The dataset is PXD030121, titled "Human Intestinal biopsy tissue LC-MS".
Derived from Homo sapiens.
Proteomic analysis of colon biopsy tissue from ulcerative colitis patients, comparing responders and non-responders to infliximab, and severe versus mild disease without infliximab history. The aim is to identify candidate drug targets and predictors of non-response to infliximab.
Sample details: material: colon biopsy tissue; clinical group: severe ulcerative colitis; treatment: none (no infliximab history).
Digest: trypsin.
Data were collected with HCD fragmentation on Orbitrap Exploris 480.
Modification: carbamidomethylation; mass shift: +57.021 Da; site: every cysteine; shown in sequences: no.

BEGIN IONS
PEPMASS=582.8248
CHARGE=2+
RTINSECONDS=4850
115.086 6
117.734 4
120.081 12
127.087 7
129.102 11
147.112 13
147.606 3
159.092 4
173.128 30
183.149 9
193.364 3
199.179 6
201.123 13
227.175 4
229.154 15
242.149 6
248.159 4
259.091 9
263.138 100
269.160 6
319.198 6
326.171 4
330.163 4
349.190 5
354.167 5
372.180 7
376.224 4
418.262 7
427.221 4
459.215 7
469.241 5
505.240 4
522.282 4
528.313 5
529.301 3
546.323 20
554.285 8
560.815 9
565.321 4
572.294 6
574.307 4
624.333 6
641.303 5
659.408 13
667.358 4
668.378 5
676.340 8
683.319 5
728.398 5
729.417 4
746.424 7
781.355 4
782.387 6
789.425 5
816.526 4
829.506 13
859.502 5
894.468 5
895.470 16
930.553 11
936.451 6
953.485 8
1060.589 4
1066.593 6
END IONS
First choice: VYIWNLQTK
Estimated confidence: 0.99
Chemical formula: C56H85N13O14 | Monoisotopic mass: 1163.6339 Da | Error: +1.0 ppm | Intensity explained: 28% | Backbone bonds with an ion: 6 of 8 | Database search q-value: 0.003 | Peptide ends: one end was not made by the enzyme | Residues the ladder does not order: V1-Y2, W4-N5
Assignments:
mz,ion
129.102,y(1)-H2O
147.112,y(1)
159.092,immonium W
248.159,y(2)
263.138,b(2)
376.224,b(3)
574.307,parent-NH3²⁺
676.340,b(5)
789.425,b(6)